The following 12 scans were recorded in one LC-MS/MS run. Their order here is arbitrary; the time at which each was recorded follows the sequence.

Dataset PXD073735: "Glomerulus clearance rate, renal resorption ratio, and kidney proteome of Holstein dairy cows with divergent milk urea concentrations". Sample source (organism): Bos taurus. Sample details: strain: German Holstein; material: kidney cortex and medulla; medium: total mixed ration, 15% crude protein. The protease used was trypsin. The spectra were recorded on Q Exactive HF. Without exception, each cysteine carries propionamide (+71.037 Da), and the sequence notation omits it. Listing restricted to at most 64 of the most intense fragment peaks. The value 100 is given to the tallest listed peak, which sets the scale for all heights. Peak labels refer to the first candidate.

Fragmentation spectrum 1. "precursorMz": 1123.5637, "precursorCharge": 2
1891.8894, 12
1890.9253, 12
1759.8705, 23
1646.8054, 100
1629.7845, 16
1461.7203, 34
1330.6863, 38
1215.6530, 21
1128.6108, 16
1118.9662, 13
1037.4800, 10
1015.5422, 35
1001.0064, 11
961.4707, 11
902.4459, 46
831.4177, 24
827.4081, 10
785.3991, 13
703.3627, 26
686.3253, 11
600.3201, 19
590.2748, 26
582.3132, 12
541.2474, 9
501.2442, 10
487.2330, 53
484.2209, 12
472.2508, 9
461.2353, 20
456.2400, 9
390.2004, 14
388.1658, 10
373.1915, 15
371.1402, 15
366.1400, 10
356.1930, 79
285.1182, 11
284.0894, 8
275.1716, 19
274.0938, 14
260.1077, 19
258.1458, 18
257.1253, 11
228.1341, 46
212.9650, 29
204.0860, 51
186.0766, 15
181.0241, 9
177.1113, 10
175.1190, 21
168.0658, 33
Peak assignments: b2+ at 228.1341 | QQ internal at 257.1253 | y2-NH3+ at 258.1458 | QM internal at 260.1077 | y2+ at 275.1716 | b3+ at 356.1930 | QMI internal at 373.1915 | QQM internal at 388.1658 | y3+ at 390.2004 | y4+ at 461.2353 | b4+ at 487.2330 | b5-H2O+ at 582.3132 | y5+ at 590.2748 | b5+ at 600.3201 | y6-NH3+ at 686.3253 | y6+ at 703.3627 | b7+ at 785.3991 | y7+ at 831.4177 | y8+ at 902.4459 | y18-H2O++ at 1001.0064 | y9+ at 1015.5422 | y10+ at 1128.6108 | y11+ at 1215.6530 | y12+ at 1330.6863 | y13+ at 1461.7203 | y15-NH3+ at 1629.7845 | y15+ at 1646.8054 | y16+ at 1759.8705 | y17+ at 1890.9253
Assignment: VQQMIGQMDSLLAQLEADQK - confident
tR = 81.7 min

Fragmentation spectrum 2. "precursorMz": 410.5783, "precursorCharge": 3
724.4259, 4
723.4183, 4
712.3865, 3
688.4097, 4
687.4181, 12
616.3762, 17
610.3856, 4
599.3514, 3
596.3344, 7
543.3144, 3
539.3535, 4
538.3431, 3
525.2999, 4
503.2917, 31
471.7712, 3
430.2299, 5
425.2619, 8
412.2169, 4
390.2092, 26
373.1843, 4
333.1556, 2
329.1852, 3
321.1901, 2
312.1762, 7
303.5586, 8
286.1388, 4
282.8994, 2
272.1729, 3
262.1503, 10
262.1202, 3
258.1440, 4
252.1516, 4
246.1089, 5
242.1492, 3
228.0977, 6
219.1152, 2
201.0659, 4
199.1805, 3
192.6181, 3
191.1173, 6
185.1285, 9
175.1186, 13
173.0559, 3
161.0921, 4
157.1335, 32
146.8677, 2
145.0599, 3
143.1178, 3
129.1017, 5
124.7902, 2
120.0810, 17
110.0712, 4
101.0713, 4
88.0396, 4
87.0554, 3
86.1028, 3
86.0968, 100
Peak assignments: L/I immonium at 86.0968 | Q immonium at 101.0713 | SG internal at 145.0599 | a2+ at 157.1335 | y1+ at 175.1186 | b2+ at 185.1285 | TSG-H2O internal at 228.0977 | LQ internal at 242.1492 | TSG internal at 246.1089 | y4++ at 252.1516 | SGL internal at 258.1440 | y2+ at 262.1503 | y3-NH3+ at 373.1843 | y3+ at 390.2092 | b5-H2O+ at 412.2169 | b5+ at 430.2299 | y4+ at 503.2917 | b6-H2O+ at 525.2999 | b6+ at 543.3144 | b7-H2O+ at 596.3344 | y5-NH3+ at 599.3514 | y5+ at 616.3762 | y6+ at 687.4181
Assignment: ALTSGLALLQSR - confident
tR = 64.0 min

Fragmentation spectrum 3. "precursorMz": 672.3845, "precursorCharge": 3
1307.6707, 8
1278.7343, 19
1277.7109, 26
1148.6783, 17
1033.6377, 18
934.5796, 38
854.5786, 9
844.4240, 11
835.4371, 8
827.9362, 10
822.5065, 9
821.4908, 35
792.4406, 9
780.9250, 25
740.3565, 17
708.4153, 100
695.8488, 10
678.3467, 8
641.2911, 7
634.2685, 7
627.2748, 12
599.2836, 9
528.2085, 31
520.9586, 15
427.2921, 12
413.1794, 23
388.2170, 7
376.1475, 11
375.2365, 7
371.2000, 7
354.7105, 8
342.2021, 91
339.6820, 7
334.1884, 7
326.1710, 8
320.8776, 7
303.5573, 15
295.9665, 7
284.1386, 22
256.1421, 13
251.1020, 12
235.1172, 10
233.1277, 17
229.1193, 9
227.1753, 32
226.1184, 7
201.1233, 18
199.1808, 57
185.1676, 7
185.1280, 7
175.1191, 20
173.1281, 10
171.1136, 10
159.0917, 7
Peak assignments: W immonium at 159.0917 | LS-CO internal at 173.1281 | y1+ at 175.1191 | a2+ at 199.1808 | LS internal at 201.1233 | b2+ at 227.1753 | LD internal at 229.1193 | PH internal at 235.1172 | PW-CO internal at 256.1421 | PW internal at 284.1386 | DLP internal at 326.1710 | PHV internal at 334.1884 | b3+ at 342.2021 | y6++ at 354.7105 | y3+ at 375.2365 | PWE internal at 413.1794 | PWED internal at 528.2085 | PWEDV internal at 627.2748 | y6+ at 708.4153 | PWEDVL internal at 740.3565 | y13++ at 780.9250 | y7+ at 821.4908 | y8+ at 934.5796 | y9+ at 1033.6377 | y10+ at 1148.6783 | y11+ at 1277.7109
Assignment: LLDLPWEDVLLPHVLSR - confident
tR = 85.6 min

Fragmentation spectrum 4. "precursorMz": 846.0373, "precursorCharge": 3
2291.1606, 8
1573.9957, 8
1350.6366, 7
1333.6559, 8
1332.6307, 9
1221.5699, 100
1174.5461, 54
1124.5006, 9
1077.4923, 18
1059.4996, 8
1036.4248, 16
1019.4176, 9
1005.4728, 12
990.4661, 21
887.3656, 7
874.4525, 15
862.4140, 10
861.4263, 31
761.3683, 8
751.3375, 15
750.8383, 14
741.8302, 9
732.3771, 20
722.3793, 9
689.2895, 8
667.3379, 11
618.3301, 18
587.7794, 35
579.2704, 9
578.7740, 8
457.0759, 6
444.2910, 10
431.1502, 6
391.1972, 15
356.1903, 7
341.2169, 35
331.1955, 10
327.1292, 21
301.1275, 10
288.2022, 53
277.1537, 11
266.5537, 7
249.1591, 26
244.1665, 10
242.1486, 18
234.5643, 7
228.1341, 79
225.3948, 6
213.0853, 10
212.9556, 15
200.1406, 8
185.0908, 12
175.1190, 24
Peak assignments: y1+ at 175.1190 | PS internal at 185.0908 | LN-CO internal at 200.1406 | PD internal at 213.0853 | LN internal at 228.1341 | a2+ at 249.1591 | b2+ at 277.1537 | y2+ at 288.2022 | NW internal at 301.1275 | PDN internal at 327.1292 | b3+ at 391.1972 | y4+ at 444.2910 | y10-H2O++ at 578.7740 | y10-NH3++ at 579.2704 | y10++ at 587.7794 | y5+ at 618.3301 | b5-NH3+ at 689.2895 | y6+ at 732.3771 | y13-H2O++ at 741.8302 | y13++ at 750.8383 | y13++ isotope at 751.3375 | y7+ at 861.4263 | y8+ at 990.4661 | b8-NH3+ at 1019.4176 | b8+ at 1036.4248 | y9-H2O+ at 1059.4996 | y9+ at 1077.4923 | y10+ at 1174.5461
Assignment: YLNWESDQPDNPSEENCGVIR - confident
tR = 59.0 min

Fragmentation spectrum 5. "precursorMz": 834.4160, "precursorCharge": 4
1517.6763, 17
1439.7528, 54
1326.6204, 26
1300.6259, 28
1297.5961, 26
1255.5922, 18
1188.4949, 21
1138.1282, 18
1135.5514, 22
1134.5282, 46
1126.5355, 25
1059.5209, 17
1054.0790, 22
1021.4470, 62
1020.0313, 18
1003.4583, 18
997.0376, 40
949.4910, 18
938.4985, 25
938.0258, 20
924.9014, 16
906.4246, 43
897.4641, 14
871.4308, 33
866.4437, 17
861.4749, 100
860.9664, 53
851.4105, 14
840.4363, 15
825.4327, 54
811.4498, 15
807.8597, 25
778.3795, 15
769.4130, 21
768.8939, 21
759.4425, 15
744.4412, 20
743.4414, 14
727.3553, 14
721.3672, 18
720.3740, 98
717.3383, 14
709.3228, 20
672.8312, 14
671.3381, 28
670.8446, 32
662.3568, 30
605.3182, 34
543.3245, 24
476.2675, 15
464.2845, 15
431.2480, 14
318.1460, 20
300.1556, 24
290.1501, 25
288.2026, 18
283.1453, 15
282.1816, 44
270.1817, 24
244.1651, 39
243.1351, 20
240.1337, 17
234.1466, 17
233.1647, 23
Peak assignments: y2+ at 234.1466 | PLA internal at 282.1816 | PGY internal at 318.1460 | y4+ at 476.2675 | y5+ at 605.3182 | b11++ at 670.8446 | PGYYLD internal at 709.3228 | b12++ at 720.3740 | b6+ at 759.4425 | b13++ at 768.8939 | y13++ at 807.8597 | b14++ at 825.4327 | b15++ at 860.9664 | b15++ isotope at 861.4749 | y7+ at 906.4246 | y8+ at 1021.4470 | y9+ at 1134.5282 | y10+ at 1297.5961 | b12+ at 1439.7528 | y12+ at 1517.6763
Assignment: VLIYNRPHTDMVPLAPGYYLDWDEELSK - confident
tR = 84.0 min

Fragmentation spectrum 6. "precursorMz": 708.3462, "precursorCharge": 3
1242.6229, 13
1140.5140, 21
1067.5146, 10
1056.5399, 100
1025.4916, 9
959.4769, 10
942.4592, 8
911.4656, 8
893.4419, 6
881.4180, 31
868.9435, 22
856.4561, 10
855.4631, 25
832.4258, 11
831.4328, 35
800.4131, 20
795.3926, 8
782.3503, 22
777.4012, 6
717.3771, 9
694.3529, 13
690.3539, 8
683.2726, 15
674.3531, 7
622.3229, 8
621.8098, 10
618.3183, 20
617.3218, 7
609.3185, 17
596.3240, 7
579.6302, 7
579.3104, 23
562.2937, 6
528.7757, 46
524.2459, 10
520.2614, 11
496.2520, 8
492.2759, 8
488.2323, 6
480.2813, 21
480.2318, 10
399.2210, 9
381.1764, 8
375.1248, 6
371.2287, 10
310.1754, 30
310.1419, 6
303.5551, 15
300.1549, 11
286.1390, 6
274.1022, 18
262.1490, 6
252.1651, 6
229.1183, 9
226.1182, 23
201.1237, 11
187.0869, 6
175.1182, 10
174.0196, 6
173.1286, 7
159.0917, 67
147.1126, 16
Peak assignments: W immonium at 159.0917 | y1+ at 175.1182 | VE-CO internal at 201.1237 | QP internal at 226.1182 | VE internal at 229.1183 | y2+ at 262.1490 | DAV internal at 286.1390 | PPDA internal at 381.1764 | y9-NH3++ at 520.2614 | y9++ at 528.7757 | PPDAVV internal at 579.3104 | y5+ at 618.3183 | y10++ at 621.8098 | b6+ at 683.2726 | y6+ at 717.3771 | b7+ at 782.3503 | y7+ at 831.4328 | b8+ at 881.4180 | y8-NH3+ at 942.4592 | y8+ at 959.4769 | y9+ at 1056.5399 | b9+ at 1067.5146 | y10+ at 1242.6229
Assignment: CQPPDAVVWPQNVEQVSR - confident
tR = 59.6 min

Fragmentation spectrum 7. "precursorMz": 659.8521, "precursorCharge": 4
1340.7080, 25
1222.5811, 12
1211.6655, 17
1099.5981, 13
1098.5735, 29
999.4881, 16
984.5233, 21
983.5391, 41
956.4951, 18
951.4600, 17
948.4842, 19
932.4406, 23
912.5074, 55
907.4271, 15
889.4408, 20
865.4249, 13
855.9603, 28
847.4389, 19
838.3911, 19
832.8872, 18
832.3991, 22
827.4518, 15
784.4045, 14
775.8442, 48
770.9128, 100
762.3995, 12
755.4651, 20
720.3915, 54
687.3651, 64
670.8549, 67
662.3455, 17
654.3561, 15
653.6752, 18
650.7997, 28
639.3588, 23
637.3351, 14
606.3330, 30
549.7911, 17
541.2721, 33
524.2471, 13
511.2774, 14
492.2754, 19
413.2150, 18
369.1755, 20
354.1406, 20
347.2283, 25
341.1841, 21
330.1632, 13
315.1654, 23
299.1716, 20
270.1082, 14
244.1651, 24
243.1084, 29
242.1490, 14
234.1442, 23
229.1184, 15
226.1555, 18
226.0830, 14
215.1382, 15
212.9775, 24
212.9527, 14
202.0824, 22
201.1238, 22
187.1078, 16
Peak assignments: TV internal at 201.1238 | NS internal at 202.0824 | LT internal at 215.1382 | PK internal at 226.1555 | VE internal at 229.1184 | y2+ at 234.1442 | LQ internal at 242.1490 | QN internal at 243.1084 | b3+ at 299.1716 | TVE internal at 330.1632 | y3+ at 347.2283 | b4+ at 413.2150 | y9++ at 492.2754 | b5-NH3+ at 524.2471 | b5+ at 541.2721 | y10++ at 549.7911 | y11++ at 606.3330 | b6-NH3+ at 637.3351 | b6+ at 654.3561 | y12-NH3++ at 662.3455 | y12++ at 670.8549 | y6+ at 687.3651 | y13++ at 720.3915 | y14-NH3++ at 762.3995 | y14++ at 770.9128 | y15++ at 827.4518 | y16-NH3++ at 847.4389 | y16++ at 855.9603 | y8+ at 912.5074 | y18++ at 956.4951 | y9+ at 983.5391 | y10+ at 1098.5735 | y11+ at 1211.6655 | y12+ at 1340.7080
Assignment: GLQNQIANSGLTVELDAPKPQDLSK - confident
tR = 64.7 min

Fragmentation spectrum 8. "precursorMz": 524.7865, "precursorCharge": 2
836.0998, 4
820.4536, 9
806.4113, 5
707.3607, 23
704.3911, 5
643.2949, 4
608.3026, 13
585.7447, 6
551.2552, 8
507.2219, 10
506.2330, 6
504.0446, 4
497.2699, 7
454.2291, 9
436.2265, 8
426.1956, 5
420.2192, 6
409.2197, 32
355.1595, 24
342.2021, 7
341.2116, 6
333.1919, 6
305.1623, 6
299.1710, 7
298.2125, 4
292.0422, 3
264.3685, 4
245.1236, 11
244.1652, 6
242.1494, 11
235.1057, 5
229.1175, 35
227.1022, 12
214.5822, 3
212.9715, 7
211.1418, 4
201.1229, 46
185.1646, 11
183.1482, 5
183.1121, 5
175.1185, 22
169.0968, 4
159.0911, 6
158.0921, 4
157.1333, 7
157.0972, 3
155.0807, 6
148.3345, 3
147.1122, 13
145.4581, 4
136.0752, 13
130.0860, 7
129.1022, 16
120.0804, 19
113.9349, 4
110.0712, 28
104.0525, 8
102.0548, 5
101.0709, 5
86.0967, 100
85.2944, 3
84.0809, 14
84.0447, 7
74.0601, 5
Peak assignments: T immonium at 74.0601 | K-NH3 immonium at 84.0809 | L/I immonium at 86.0967 | y1-H2O+ at 129.1022 | y1-NH3+ at 130.0860 | y1+ at 147.1122 | W immonium at 159.0911 | a2+ at 201.1229 | b2+ at 229.1175 | y2+ at 333.1919 | b3+ at 342.2021 | y3+ at 420.2192 | y5+ at 608.3026 | y6+ at 707.3607 | y7+ at 820.4536
Assignment: DLLVSTSWK - confident
tR = 60.7 min

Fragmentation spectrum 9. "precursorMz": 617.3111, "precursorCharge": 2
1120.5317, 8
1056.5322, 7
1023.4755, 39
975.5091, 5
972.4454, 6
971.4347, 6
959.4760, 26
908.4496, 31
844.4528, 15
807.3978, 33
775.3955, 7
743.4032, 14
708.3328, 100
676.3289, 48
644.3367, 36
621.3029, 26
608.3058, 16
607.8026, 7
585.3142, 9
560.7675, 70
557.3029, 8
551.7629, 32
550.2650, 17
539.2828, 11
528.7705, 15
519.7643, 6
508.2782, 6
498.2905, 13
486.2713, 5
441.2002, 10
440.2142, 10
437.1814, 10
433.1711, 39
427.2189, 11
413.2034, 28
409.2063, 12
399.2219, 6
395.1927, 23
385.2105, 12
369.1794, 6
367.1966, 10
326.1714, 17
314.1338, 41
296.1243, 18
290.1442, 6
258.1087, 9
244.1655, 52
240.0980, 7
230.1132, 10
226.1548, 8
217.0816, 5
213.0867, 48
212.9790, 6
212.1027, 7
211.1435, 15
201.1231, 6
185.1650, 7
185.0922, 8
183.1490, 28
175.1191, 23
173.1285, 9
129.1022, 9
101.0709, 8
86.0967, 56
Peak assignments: L/I immonium at 86.0967 | TV-CO internal at 173.1285 | y1+ at 175.1191 | a2+ at 183.1490 | PD-CO internal at 185.0922 | TV internal at 201.1231 | b2+ at 211.1435 | PD internal at 213.0867 | DT internal at 217.0816 | y2+ at 290.1442 | PDT-H2O internal at 296.1243 | PDT internal at 314.1338 | b3+ at 326.1714 | a4+ at 399.2219 | b4-H2O+ at 409.2063 | PDTV internal at 413.2034 | b4+ at 427.2189 | y3+ at 437.1814 | b5-H2O+ at 508.2782 | y10-CH4SO++ at 528.7705 | y4+ at 550.2650 | y10-H2O++ at 551.7629 | y5-CH4SO+ at 557.3029 | y10++ at 560.7675 | precursor-CH4SO++ at 585.3142 | precursor-H2O++ at 608.3058 | y5+ at 621.3029 | y6-CH4SO+ at 644.3367 | y6+ at 708.3328 | y7-CH4SO+ at 743.4032 | y7+ at 807.3978 | y8-CH4SO+ at 844.4528 | y8+ at 908.4496 | y9-CH4SO+ at 959.4760 | y9+ at 1023.4755 | y10-CH4SO+ at 1056.5322 | y10+ at 1120.5317
Assignment: LPDTVSAIM[Oxidation]DR - confident
tR = 45.2 min

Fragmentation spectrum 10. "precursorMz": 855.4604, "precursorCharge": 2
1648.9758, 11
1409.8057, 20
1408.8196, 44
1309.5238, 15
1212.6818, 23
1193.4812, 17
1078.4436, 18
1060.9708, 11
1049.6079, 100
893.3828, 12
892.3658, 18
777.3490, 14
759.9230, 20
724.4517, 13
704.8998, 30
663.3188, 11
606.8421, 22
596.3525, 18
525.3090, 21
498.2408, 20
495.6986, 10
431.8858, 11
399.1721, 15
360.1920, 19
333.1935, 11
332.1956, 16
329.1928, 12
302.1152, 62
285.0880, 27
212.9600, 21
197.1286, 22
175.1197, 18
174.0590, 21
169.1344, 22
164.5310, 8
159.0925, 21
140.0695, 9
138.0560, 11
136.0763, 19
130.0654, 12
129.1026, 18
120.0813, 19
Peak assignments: Y immonium at 136.0763 | PV-CO internal at 169.1344 | b1+ at 174.0590 | y1+ at 175.1197 | PV internal at 197.1286 | b2-NH3+ at 285.0880 | b2+ at 302.1152 | PVY internal at 360.1920 | b3+ at 399.1721 | b4+ at 498.2408 | y9++ at 525.3090 | y5+ at 596.3525 | y10++ at 606.8421 | y12++ at 704.8998 | y6+ at 724.4517 | y13-H2O++ at 759.9230 | y9+ at 1049.6079 | y10+ at 1212.6818 | y12+ at 1408.8196
Assignment: [Acetyl]-MQPVYPEVKPNPLR - fairly confident
tR = 60.5 min

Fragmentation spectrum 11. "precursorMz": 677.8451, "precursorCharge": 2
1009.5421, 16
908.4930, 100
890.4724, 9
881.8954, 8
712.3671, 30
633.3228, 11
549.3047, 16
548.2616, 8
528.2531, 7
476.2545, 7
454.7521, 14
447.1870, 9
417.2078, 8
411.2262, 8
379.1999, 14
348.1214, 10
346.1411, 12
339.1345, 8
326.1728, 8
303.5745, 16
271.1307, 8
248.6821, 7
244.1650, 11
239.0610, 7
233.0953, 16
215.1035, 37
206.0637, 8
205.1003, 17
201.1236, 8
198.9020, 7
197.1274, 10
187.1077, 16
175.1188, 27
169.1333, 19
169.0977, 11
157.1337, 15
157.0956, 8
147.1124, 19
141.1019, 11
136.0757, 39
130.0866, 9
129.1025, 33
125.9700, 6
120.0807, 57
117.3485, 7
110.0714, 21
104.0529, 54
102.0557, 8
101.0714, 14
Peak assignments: M immonium at 104.0529 | y1-H2O+ at 129.1025 | y1-NH3+ at 130.0866 | Y immonium at 136.0757 | y1+ at 147.1124 | PV-CO internal at 169.1333 | a2+ at 187.1077 | PV internal at 197.1274 | MT-CO internal at 205.1003 | b2+ at 215.1035 | MT internal at 233.0953 | b3+ at 346.1411 | DMT internal at 348.1214 | y3+ at 379.1999 | b4+ at 447.1870 | y8++ at 454.7521 | y5+ at 549.3047 | y6+ at 712.3671 | y8-H2O+ at 890.4724 | y8+ at 908.4930 | y9+ at 1009.5421
Assignment: VDMTPVYGLTMK - fairly confident
tR = 64.3 min

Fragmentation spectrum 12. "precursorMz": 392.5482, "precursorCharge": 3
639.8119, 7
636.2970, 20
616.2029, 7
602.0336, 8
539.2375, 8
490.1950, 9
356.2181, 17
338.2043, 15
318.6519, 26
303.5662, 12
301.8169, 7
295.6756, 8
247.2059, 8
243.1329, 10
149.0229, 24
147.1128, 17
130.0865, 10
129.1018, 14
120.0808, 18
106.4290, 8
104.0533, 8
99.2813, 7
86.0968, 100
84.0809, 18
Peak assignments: K-NH3 immonium at 84.0809 | L/I immonium at 86.0968 | y1-H2O+ at 129.1018 | y1-NH3+ at 130.0865 | y1+ at 147.1128 | b2+ at 243.1329 | y5++ at 318.6519 | b3-H2O+ at 338.2043 | b3+ at 356.2181 | PDNY internal at 490.1950 | y4+ at 539.2375 | y5+ at 636.2970
Assignment: ELLAIPDNYK - confident
tR = 58.7 min